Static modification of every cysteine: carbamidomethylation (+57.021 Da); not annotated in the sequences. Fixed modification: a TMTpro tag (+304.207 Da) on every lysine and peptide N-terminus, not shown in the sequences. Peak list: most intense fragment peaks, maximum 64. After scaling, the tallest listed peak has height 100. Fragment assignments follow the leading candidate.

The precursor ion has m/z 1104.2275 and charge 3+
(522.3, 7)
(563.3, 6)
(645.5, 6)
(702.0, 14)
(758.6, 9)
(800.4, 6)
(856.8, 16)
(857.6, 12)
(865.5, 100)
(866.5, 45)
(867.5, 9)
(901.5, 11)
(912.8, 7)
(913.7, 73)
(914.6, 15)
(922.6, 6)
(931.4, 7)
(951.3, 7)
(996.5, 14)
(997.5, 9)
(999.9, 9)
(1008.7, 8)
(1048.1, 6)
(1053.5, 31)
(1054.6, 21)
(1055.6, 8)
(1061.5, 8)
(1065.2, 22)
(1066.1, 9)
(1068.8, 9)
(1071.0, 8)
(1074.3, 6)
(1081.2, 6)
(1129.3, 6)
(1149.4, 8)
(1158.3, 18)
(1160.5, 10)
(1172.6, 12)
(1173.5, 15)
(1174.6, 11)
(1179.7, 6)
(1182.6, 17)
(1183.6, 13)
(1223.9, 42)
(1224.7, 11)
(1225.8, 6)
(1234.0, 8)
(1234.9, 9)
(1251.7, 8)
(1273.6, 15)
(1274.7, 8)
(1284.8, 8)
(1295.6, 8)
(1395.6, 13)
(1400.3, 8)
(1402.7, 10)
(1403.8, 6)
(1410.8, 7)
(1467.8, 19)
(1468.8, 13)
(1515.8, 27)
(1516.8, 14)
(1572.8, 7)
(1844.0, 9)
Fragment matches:
| m/z | ion |
|---|---|
| 522.3 | y4 |
| 563.3 | b2 |
| 702.0 | b9²⁺ |
| 758.6 | b10²⁺ |
| 865.5 | y7 |
| 866.5 | y7 isotope |
| 901.5 | b5 |
| 913.7 | b14-H2O²⁺ |
| 922.6 | b14²⁺ |
| 951.3 | b15²⁺ |
| 996.5 | y8 |
| 997.5 | y8 isotope |
| 1008.7 | b16²⁺ |
| 1053.5 | y9 |
| 1054.6 | y9 isotope |
| 1061.5 | b6 |
| 1065.2 | b17²⁺ |
| 1158.3 | b19²⁺ |
| 1160.5 | b7 |
| 1182.6 | y10 |
| 1183.6 | y10 isotope |
| 1223.9 | b20²⁺ |
| 1273.6 | b8 |
| 1274.7 | b8 isotope |
| 1295.6 | y11 |
| 1395.6 | b23²⁺ |
| 1402.7 | b9 |
| 1403.8 | b9 isotope |
| 1410.8 | y12 |
| 1467.8 | y13 |
| 1468.8 | y13 isotope |
| 1515.8 | b10 |
| 1516.8 | b10 isotope |
| 1572.8 | b11 |
| 1844.0 | b14 |
Call: EEPQICVIELGGTIGDIEGMPFVEAFR (near certain, 99%)
PTMs: only the fixed ones; Formula: C141[13C]7H233N33[15N]2O46S2; Mass error: +0.6 ppm; Protein match: CTP synthase 2 (CTPS2, Q9NRF8); Species: Homo sapiens; Measured neutral mass: 3309.661 Da; Stretches of unproven order: E1-E2, P3-I5, G12-I14, P21-V23, E24-R27

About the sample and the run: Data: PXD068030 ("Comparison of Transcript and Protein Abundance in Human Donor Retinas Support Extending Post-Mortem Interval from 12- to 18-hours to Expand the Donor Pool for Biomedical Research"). Origin (species): Homo sapiens. Experimental condition: material: retina (macular punch inferior to fovea); mixed in multiplex: post-mortem interval 12 h and 18 h, 7 donors; fraction: high pH fraction 27% acetonitrile. The enzyme used for digestion was trypsin. Instrument used: Orbitrap Eclipse. Fragmentation used: CID. MS2 resolution: low (0.5 m/z tolerance).